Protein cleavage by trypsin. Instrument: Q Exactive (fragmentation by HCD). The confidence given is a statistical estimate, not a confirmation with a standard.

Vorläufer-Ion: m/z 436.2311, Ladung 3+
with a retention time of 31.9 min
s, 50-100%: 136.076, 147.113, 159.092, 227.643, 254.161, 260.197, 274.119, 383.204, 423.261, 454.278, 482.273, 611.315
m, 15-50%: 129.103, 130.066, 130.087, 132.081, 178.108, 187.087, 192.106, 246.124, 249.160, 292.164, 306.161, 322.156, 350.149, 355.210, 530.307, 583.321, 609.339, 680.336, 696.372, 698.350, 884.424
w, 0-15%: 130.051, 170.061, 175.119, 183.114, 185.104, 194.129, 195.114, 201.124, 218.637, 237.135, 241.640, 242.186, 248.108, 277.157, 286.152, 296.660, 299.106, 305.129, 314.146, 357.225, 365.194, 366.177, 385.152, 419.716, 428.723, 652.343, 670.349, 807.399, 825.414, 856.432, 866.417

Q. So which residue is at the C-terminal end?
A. It is lysine (K).

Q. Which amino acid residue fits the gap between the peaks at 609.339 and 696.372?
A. Spacing 87.033 -> serine (S), residue mass 87.032.

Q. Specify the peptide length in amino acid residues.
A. The peptide is 10 residues long.

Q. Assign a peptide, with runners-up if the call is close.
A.
- PREVESWYLK (prob. 0.99)

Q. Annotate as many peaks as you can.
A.
| m/z | ion |
|---|---|
| 147.113 | y1 +K |
| 260.197 | y2 +L |
| 423.261 | y3 +Y |
| 609.339 | y4 +W |
| 696.372 | y5 +S |
| 825.414 | y6 +E |
| 254.161 | b2 +PR |
| 383.204 | b3 +E |
| 192.106 | b3^2 |
| 482.273 | b4 +V |
| 241.640 | b4^2 |
| 611.315 | b5 +E |
| 306.161 | b5^2 |
| 698.350 | b6 +S |
| 884.424 | b7 +W |
| 129.103 | y1-18 |
| 130.087 | y1-17 |
| 242.186 | y2-18 |
| 296.660 | y4-17^2 |
| 807.399 | y6-18 |
| 237.135 | b2-17 |
| 365.194 | b3-18 |
| 366.177 | b3-17 |
| 680.336 | b6-18 |
| 866.417 | b7-18 |
| 355.210 | a3 |
| 454.278 | a4 |
| 583.321 | a5 |
| 670.349 | a6 |
| 856.432 | a7 |
| 246.124 | internal SW-28 |
| 249.160 | internal YL-28 |
| 274.119 | internal SW |
| 277.157 | internal YL |
| 286.152 | internal RE |
| 322.156 | internal WY-28 |
| 350.149 | internal WY |
| 136.076 | imm(Y) |
| 159.092 | imm(W) |

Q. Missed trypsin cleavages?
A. Missed cleavages: 1; C-terminal to R2.

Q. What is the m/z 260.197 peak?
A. Ion y2 is the peak at m/z 260.197: the last 2 residues (LK), charge 1+.